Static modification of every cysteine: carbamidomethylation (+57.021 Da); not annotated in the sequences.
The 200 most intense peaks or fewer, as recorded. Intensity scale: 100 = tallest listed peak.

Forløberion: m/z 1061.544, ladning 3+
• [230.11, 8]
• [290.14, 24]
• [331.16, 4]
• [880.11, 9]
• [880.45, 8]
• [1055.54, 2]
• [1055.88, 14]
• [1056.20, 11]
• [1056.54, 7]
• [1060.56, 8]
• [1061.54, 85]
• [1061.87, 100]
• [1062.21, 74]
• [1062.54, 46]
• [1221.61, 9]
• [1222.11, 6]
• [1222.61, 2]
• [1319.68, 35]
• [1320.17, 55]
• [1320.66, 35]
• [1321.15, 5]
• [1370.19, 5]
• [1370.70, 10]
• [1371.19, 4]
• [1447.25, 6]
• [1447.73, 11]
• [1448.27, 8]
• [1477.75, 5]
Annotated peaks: 290.14 -> y2 | 1221.61 -> y21^2 | 1319.68 -> y23^2 | 1370.19 -> y24^2 | 230.11 -> b2 | 331.16 -> b3 | 1447.25 -> b26^2 | 1370.70 -> y11-H2O | 1055.54 -> precursor-H2O^3 | 1055.88 -> precursor-NH3^3 | 1061.54 -> precursor^3 | 1061.87 -> precursor^3 isotope | 1062.21 -> precursor^3 2nd isotope | 1062.54 -> precursor^3 3rd isotope | 1222.11 -> y21^2 isotope | 1222.61 -> y21^2 2nd isotope | 1320.17 -> y23^2 isotope | 1320.66 -> y23^2 2nd isotope
Top hit: TQTLTPVHEVNSGVFLAHATIYRELDDR (low, 60%) or other (low, 40%)

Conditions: Sample origin: Pseudomonas putida KT2440. Experimental condition: strain: PaW85 (KT2440 isogenic); material: whole cells; genotype: rluA deletion; medium: M9 glucose + casamino acids; time: mid-log phase. Proteins were digested with trypsin. Analysis was carried out on LTQ Orbitrap XL.